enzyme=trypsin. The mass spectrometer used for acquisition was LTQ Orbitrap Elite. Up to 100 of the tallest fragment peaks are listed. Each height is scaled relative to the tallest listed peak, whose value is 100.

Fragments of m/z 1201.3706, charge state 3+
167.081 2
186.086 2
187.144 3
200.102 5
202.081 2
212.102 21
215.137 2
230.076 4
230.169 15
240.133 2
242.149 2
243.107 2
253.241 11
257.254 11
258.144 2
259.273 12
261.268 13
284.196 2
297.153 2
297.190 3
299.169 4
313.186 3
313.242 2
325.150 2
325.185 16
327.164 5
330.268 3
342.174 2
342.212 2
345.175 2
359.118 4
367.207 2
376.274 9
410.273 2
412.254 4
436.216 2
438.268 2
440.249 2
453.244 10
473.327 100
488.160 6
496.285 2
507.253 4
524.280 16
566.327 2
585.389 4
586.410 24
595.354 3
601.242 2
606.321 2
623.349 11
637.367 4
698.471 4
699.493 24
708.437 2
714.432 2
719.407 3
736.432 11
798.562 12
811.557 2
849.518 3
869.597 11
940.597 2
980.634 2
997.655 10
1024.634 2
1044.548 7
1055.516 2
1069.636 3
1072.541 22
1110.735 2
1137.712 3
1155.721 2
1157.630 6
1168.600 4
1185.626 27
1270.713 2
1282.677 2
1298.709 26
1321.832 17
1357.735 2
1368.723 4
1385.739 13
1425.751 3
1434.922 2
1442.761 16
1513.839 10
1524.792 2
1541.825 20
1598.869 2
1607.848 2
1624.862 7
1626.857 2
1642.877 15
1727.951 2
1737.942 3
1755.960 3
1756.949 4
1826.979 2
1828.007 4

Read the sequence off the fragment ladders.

In neutral form, the 3+ precursor at m/z 1201.3706 has a mass of 3601.090 Da.

y series, C-terminal end first, starting from the mass of water plus a proton (19.018):
y1 376.274: +357.256 = K(+229.16)
y2 473.327: +97.053 = P
y3 586.410: +113.083 = L/I
y4 699.493: +113.083 = L/I
y5 798.562: +99.069 = V
y6 869.597: +71.035 = A
y7 997.655: +128.058 = Q
y8 1110.735: +113.080 = L/I
y10 1321.832: +211.097 = a gap, perhaps N + P
y11 1434.922: +113.090 = L/I
Whole peptide (MH+) minus the last y ion: 2167.18 = a gap of unknown composition

Starting from a proton (1.007), the b series reads from the N-terminus:
b2 230.076: +229.069 = a gap, perhaps D + N
b3 359.118: +129.042 = E
b4 488.160: +129.042 = E
b5 601.242: +113.082 = L/I
b7 1072.541: +471.299 = a gap, perhaps K(+229.16) + N
b8 1185.626: +113.085 = L/I
b9 1298.709: +113.083 = L/I
b10 1385.739: +87.030 = S
b11 1442.761: +57.022 = G
b12 1541.825: +99.064 = V
b13 1642.877: +101.052 = T
b14 1755.960: +113.083 = L/I

b 1755.960 plus y 1434.922 differs from the neutral mass plus two protons by 412.22 = a gap of unknown composition

Result: [229.069]EEL[471.299]LLSGVTL[412.22]L[211.097]LQAVLLPK(tmt), incomplete where a mass is shown. L = Leu or Ile.

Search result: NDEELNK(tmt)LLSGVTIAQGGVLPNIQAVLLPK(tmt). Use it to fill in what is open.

The gap of 229.069 is ND, calculated 229.070.
The gap of 471.299 is NK(tmt), calculated 471.301.
The gap of 412.22 is AQGGV, calculated 412.207.
The gap of 211.097 is PN, calculated 211.096.
Peptide mass: 3601.086 Da (calculated).

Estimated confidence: 0.99
Peak labels: 376.274 -> y1 +K(tmt), 473.327 -> y2 +P, 586.410 -> y3 +L, 699.493 -> y4 +L, 798.562 -> y5 +V, 869.597 -> y6 +A, 997.655 -> y7 +Q, 1110.735 -> y8 +I, 1321.832 -> y10 +PN, 1434.922 -> y11 +L, 230.076 -> b2 +ND, 359.118 -> b3 +E, 488.160 -> b4 +E, 601.242 -> b5 +L, 1072.541 -> b7 +NK(tmt), 1185.626 -> b8 +L, 1298.709 -> b9 +L, 1385.739 -> b10 +S, 1442.761 -> b11 +G, 1541.825 -> b12 +V, 1642.877 -> b13 +T, 1755.960 -> b14 +I, 980.634 -> y7-NH3, 1055.516 -> b7-NH3, 1168.600 -> b8-NH3, 1368.723 -> b10-NH3, 1524.792 -> b12-NH3, 1624.862 -> b13-H2O, 1737.942 -> b14-H2O, 202.081 -> a2, 1044.548 -> a7, 1157.630 -> a8, 1270.713 -> a9, 1513.839 -> a12, 186.086 -> int. QG, 187.144 -> int. TI-CO, 200.102 -> int. AQ, 212.102 -> int. PN, 215.137 -> int. TI, 240.133 -> int. LSG-H2O, 242.149 -> int. IQ, 243.107 -> int. QGG, 258.144 -> int. LSG, 284.196 -> int. AVL, 299.169 -> int. QAV, 313.186 -> int. IAQ, 325.185 -> int. LPN, 342.174 -> int. QGGV, 345.175 -> int. SGVT, 412.254 -> int. IQAV, 438.268 -> int. LPNI, 453.244 -> int. PNIQ, 524.280 -> int. PNIQA, 585.389 -> int. LNK(tmt), 623.349 -> int. PNIQAV, 698.471 -> int. LNK(tmt)L, 714.432 -> int. ELNK(tmt), 230.169 -> whole tag, 1756.949 -> b14 iso1